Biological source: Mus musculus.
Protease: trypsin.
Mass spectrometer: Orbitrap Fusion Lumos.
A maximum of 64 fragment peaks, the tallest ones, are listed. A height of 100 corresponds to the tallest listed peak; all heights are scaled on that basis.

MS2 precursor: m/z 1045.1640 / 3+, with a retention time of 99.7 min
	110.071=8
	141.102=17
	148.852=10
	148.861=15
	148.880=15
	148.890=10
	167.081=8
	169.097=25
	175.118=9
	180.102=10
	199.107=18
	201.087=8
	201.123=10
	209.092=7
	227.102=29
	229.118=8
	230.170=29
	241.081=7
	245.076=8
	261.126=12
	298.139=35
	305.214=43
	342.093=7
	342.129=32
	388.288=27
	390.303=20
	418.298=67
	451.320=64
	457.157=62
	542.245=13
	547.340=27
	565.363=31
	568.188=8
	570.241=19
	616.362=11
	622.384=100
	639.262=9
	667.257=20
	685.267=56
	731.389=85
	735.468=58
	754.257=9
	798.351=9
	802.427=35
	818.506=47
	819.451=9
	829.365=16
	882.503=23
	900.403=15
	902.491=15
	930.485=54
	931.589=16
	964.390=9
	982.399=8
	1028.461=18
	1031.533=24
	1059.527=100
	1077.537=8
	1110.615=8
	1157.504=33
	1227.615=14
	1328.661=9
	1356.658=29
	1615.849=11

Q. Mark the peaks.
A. y1 = 451.320; y2 = 565.363; y3 = 622.384; y4 = 735.468; y5 = 882.503; y7 = 1110.615; b1 = 418.298; b2 = 547.340; b4 = 829.365; b5 = 900.403; b6 = 1028.461; b7 = 1157.504; y5-CH4SO = 818.506; y6-CH4SO = 931.589; y12-CH4SO = 1615.849; b3-H3PO4 = 616.362; b4-H3PO4 = 731.389; b5-H3PO4 = 802.427; b6-H3PO4 = 930.485; b7-H3PO4 = 1059.527; b9-H3PO4 = 1227.615; b10-H3PO4 = 1356.658; a1 = 390.303; int(PA-CO) = 141.102; int(PA) = 169.097; int(EP-CO) = 199.107; int(AE) = 201.087; int(DL-CO) = 201.123; int(EP-H2O) = 209.092; int(EP) = 227.102; int(DL) = 229.118; int(ED) = 245.076; int(IM[+15.9949]) = 261.126; int(EPA) = 298.139; int(PED) = 342.129; int(PEDD) = 457.157; int(PEDDL) = 570.241; int(PAEPED) = 639.262; int(PEDDLD) = 685.267; intact tag = 305.214

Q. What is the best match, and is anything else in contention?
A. [+304.2071]-IES[+79.9663]DAQEPAEPEDDLDIM[+15.9949]LGNK[+304.2071]
Confidence: 99%